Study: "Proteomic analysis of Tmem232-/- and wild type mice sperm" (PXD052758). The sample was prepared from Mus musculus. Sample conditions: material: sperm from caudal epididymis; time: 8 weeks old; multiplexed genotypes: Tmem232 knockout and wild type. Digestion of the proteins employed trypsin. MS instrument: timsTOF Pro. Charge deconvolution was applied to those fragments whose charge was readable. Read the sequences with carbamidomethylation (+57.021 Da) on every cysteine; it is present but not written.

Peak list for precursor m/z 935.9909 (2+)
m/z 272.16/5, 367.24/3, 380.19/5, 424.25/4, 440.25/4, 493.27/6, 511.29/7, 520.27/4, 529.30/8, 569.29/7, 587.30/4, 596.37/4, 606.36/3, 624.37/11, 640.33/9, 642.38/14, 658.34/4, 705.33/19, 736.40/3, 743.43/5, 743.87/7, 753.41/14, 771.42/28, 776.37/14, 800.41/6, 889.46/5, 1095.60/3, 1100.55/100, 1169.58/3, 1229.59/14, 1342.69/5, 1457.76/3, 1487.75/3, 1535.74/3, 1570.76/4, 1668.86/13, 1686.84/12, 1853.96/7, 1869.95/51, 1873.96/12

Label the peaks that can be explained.
705.33 y6, 776.37 y7 +A, 889.46 y8 +L, 1100.55 y10 +PN, 1229.59 y11 +E, 1342.69 y12 +L, 743.87 y14++ +GS, 800.41 y15++ +L, 1686.84 y16 +S, 272.16 b3 +ALS, 529.30 b6 +LGS, 642.38 b7 +L, 771.42 b8 +E, 1095.60 b11 +PNL, 367.24 b4-H2O, 424.25 b5-H2O, 511.29 b6-H2O, 624.37 b7-H2O, 753.41 b8-H2O, 743.43 a8

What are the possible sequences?
1) ALSLGSLEPNLAGEMVNR 99%

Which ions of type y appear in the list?
y6, y7, y8, y10, y11, y12, y14, y15 and y16.

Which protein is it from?
Adhesion G-protein coupled receptor G2 (Adgrg2, Q8CJ12), residues 379 to 396.

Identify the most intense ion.
What appears at m/z 1100.55 is y10, namely the last 10 residues (PNLAGEMVNR), charge 1+.